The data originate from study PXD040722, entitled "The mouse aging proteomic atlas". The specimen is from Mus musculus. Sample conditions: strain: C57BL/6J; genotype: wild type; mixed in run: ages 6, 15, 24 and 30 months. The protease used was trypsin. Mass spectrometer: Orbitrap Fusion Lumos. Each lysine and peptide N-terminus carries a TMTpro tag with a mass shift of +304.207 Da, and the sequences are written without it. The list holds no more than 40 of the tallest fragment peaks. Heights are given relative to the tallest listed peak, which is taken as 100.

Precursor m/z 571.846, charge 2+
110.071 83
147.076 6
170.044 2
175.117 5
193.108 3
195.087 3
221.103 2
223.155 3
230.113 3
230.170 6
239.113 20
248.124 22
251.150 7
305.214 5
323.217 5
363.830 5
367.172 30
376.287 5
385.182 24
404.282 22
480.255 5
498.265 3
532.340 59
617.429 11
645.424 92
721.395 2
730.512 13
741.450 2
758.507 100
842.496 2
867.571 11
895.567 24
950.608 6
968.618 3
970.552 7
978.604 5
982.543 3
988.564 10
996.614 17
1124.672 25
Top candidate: VQLLHTQ, 99%
Modified residues: only the fixed ones | Formula: C45[13C]7H88N12[15N]2O14 | Calculated mass: 1141.6780 Da | Intensity explained: 87% | Bond coverage: 6 of 6 | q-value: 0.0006 | Neutral mass: 1141.677 Da | Specificity: one end was not made by the enzyme | Order taken from the database: none
Interpreted peaks:
110.07 → H immonium
147.08 → y1
221.10 → int(HT-H2O)
223.16 → int(LH-CO)
230.11 → y2-H2O
239.11 → int(HT)
248.12 → y2
251.15 → int(LH)
305.21 → whole tag
367.17 → y3-H2O
376.29 → a1
385.18 → y3
404.28 → b1
480.26 → y4-H2O
498.27 → y4
532.34 → b2
617.43 → a3
645.42 → b3
721.40 → y6-H2O
730.51 → a4
758.51 → b4
867.57 → a5
895.57 → b5
968.62 → a6
978.60 → b6-H2O
996.61 → b6